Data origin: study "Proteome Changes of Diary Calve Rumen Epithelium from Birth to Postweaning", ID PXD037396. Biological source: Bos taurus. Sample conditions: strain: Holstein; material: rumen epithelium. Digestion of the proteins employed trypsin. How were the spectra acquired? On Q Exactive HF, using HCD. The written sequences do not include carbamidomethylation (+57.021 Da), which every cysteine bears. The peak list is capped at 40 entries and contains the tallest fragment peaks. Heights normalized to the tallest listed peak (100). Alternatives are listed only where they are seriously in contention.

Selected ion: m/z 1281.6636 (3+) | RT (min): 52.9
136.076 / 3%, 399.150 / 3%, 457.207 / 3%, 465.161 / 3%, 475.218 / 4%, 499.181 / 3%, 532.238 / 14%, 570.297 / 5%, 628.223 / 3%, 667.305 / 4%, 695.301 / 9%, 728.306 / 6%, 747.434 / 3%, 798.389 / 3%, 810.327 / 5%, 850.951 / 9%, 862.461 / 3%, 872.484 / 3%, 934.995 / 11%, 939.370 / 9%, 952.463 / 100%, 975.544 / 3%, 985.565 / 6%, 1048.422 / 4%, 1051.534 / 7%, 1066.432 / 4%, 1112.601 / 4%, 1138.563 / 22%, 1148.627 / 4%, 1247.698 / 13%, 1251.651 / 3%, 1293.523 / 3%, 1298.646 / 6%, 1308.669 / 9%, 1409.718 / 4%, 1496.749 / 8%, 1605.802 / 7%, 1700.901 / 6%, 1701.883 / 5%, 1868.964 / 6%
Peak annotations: 136.076 imm. Y, 399.150 int PADD, 747.434 y7, 850.951 y16^2, 862.461 y8, 872.484 b9, 934.995 y18^2, 975.544 y9, 985.565 b10, 1112.601 y10, 1148.627 b11, 1247.698 b12, 1298.646 y25^2, 1700.901 y16
Rank 1: KGSITSVQAIYVPADDLTDPAPATTFAHLDATTVLSR 0.90
Modified residues: none; Elemental formula: C170H272N44O57; Calculated mass: 3841.9738 Da; Precursor error: -1.3 ppm; Intensity explained: 23%; Cleavages seen: 10 of 36; Precursor neutral mass: 3841.969 Da